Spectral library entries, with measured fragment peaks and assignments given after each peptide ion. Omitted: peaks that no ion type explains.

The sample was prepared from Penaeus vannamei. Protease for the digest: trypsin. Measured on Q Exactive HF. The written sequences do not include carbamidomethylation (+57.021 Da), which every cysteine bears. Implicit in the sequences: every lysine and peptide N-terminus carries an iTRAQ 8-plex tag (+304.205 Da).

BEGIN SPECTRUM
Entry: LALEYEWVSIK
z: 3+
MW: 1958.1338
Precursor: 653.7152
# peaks
1209.637 [0.05] b7
1023.559 [0.58] b6
936.572 [0.04] y5
894.517 [0.17] b5
866.523 [0.03] a5
750.500 [0.11] y4
731.454 [0.45] b4
651.427 [0.54] y3
602.412 [0.20] b3
564.396 [0.21] y2
489.326 [0.21] b2
451.312 [0.64] y1
418.290 [0.24] b1
390.295 [0.03] a1
293.112 [0.09] int. EY
265.118 [0.03] int. EY-CO
201.123 [0.03] int. SI
173.128 [0.07] int. SI-CO
159.091 [1.00] imm. W
136.075 [0.37] imm. Y
102.055 [0.12] imm. E
END SPECTRUM
Certainty: 0.99

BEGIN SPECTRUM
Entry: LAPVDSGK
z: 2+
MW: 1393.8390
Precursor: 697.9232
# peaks
977.552 [0.25] y7
906.516 [0.50] y6
800.484 [0.10] b5
710.397 [0.11] y4
595.369 [0.27] y3
508.339 [0.09] y2
489.331 [0.65] b2
461.340 [0.09] a2
451.314 [0.21] y1
418.293 [1.00] b1
END SPECTRUM
Certainty: 0.99

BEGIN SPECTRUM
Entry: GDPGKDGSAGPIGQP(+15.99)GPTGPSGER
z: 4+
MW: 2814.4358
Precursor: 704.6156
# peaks
970.457 [1.00] y10
923.495 [0.11] b14 2+
859.964 [0.14] b13 2+ M+1
859.465 [0.11] b13 2+
857.409 [0.19] y9
830.953 [0.12] b12 2+
800.394 [0.25] y8
774.402 [0.11] b11 2+
725.888 [0.81] b10 2+
697.372 [0.18] b9 2+
688.365 [0.18] b9-H2O 2+
602.283 [0.37] y6
589.838 [0.15] b6 2+
545.271 [0.18] y5
485.732 [0.54] y10 2+
477.254 [0.94] b2
459.248 [0.10] b2-H2O
429.209 [0.12] y9 2+
400.697 [0.27] y8 2+
362.229 [0.16] b1
175.119 [0.22] y1
END SPECTRUM
Certainty: 0.90

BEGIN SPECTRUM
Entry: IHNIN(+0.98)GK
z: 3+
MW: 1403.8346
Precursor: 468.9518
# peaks
623.365 [0.15] y3
555.352 [0.04] b2
508.337 [0.24] y2
451.315 [0.55] y1
449.255 [0.04] b5 2+
418.294 [0.32] b1
390.298 [0.05] a1
335.201 [0.21] b3 2+
305.209 [0.18] cleaved tag
278.180 [0.16] b2 2+
110.071 [1.00] imm. H
END SPECTRUM
Certainty: 0.99